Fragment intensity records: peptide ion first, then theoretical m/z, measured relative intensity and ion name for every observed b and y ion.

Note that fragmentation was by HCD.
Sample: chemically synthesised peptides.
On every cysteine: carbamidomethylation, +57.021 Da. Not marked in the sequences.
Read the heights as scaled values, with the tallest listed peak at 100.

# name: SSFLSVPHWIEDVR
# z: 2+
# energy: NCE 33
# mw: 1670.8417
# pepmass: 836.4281
#m/z,intensidade [%],atribuição
175.119,34.6,y1
274.187,59.7,y2
322.140,18.0,b3
389.214,3.6,y3
435.224,11.2,b4
518.257,3.6,y4
522.256,5.2,b5
526.270,7.9,y8^2
631.341,7.3,y5
817.420,19.3,y6
954.479,9.4,y7
1051.532,100.0,y8
1150.600,12.3,y9
1237.632,22.2,y10
1350.716,4.6,y11

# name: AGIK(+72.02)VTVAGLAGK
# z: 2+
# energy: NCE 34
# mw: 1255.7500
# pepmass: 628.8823
#m/z,intensidade [%],atribuição
129.066,5.4,b2
147.113,39.7,y1
204.134,18.4,y2
242.150,27.9,b3
275.171,24.6,y3
371.229,15.1,b7^2
388.255,5.3,y4
442.266,33.3,b4
445.277,24.7,y5
508.311,8.0,y10^2
516.314,35.0,y6
541.334,7.4,b5
564.853,4.9,y11^2
615.382,22.6,y7
716.430,100.0,y8
815.499,85.2,y9
1015.615,39.4,y10

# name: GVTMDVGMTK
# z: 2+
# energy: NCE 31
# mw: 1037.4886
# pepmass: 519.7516
#m/z,intensidade [%],atribuição
147.113,33.6,y1
157.097,94.9,b2
248.160,27.2,y2
258.145,34.4,b3
379.201,4.9,y3
389.185,0.5,b4
391.183,5.9,y7^2
436.222,39.4,y4
441.707,0.9,y8^2
504.212,7.5,b5
535.291,47.8,y5
650.318,100.0,y6
660.302,2.8,b7
781.358,45.9,y7
882.406,66.9,y8
892.390,6.3,b9

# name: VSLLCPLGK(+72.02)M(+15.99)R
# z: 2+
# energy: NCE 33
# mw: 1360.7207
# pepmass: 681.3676
#m/z,intensidade [%],atribuição
175.119,56.6,y1
187.108,10.4,b2
300.192,24.1,b3
322.154,3.8,y2
395.218,14.3,y6^2
413.276,10.2,b4
522.270,5.0,y3
579.292,15.6,y4
692.376,5.5,y5
783.443,29.5,b7
789.429,100.0,y6
1175.628,12.3,y9
1262.660,8.7,y10

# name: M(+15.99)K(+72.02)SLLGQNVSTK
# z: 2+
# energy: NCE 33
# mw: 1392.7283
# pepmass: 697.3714
#m/z,intensidade [%],atribuição
147.113,98.4,y1
248.160,20.9,y2
335.193,40.9,y3
348.159,58.6,b2
434.261,8.5,y4
435.191,39.0,b3
548.304,21.8,y5
733.384,100.0,y7
846.468,60.3,y8
959.552,32.7,y9
1046.584,83.9,y10

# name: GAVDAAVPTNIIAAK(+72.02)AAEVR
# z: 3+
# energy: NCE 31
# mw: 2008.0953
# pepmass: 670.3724
#m/z,intensidade [%],atribuição
129.066,24.2,b2
175.119,94.0,y1
228.134,61.5,b3
273.156,7.2,y5^2
274.187,44.7,y2
343.161,48.2,b4
373.214,24.7,y6^2
403.230,3.5,y3
408.732,4.0,y7^2
474.267,29.8,y4
545.304,71.2,y5
584.304,69.5,b7
713.407,10.7,y13^2
745.420,45.0,y6
762.941,11.3,y14^2
816.457,78.9,y7
868.465,3.3,b18^2
887.495,100.0,y8
891.491,8.1,y17^2
896.447,10.3,b10
1000.579,68.8,y9
1009.531,12.0,b11
1113.663,6.6,y10
1227.706,8.2,y11
1328.753,3.3,y12
1425.806,6.7,y13

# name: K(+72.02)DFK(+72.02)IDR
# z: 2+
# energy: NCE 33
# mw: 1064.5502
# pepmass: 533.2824
#m/z,intensidade [%],atribuição
175.119,45.9,y1
290.146,25.3,y2
302.177,2.0,y4^2
316.150,37.2,b2
375.711,4.5,y5^2
403.230,36.6,y3
463.219,24.5,b3
603.346,36.5,y4
663.335,3.4,b4
750.414,92.2,y5
865.441,100.0,y6

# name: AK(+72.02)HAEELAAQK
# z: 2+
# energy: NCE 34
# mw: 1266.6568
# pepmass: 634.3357
#m/z,intensidade [%],atribuição
147.113,46.9,y1
272.160,25.3,b2
275.171,21.3,y2
346.208,25.4,y3
409.219,44.2,b3
417.246,17.5,y4
426.217,7.5,b7^2
461.735,13.2,b8^2
480.257,15.6,b4
498.759,100.0,y9^2
530.330,9.9,y5
598.817,19.2,y10^2
609.299,14.7,b5
659.372,11.9,y6
738.342,25.2,b6
788.415,26.9,y7
851.426,32.9,b7
859.452,63.1,y8
922.463,33.5,b8
993.500,26.3,b9
996.511,61.7,y9
1121.559,6.4,b10